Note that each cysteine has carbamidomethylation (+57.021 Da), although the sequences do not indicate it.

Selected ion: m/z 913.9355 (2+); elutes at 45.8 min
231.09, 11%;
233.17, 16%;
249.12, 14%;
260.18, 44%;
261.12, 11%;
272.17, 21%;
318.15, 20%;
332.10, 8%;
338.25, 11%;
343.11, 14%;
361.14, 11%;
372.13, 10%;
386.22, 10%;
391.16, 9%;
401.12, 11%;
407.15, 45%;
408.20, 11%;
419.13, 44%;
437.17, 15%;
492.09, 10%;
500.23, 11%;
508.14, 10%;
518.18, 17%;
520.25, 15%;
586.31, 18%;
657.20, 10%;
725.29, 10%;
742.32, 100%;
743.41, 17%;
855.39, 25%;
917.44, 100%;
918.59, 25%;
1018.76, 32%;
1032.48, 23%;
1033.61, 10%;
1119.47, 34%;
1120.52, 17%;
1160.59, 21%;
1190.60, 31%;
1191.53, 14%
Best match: MQM[Oxidation]IFQDPYASLNPR (98%)
Theoretical neutral mass: 1825.8491 Da | Share of listed intensity explained: 39% | Backbone bonds with an ion: 9 of 14 | Protein match: Oligopeptide transport ATP-binding protein OppF (oppF, P24137) | Position in protein: 89-103 | Organism: Bacillus subtilis
Annotated peaks:
b2: 260.18
y2: 272.17
y3: 386.22
b3: 407.15
b3 isotope: 408.20
b4: 520.25
y5: 586.31
y8: 917.44
y8 isotope: 918.59
y9: 1032.48
y9 isotope: 1033.61
y10: 1160.59

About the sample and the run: Sample source (organism): Bacillus subtilis subsp. subtilis NCIB 3610 = ATCC 6051 = DSM 10. Sample details: strain: NCIB 3610; material: pellicle biofilm cells; time: 32 h. For digestion, trypsin was used. Fragmentation mode: HCD. Fragment m/z values are accurate only to about 0.5.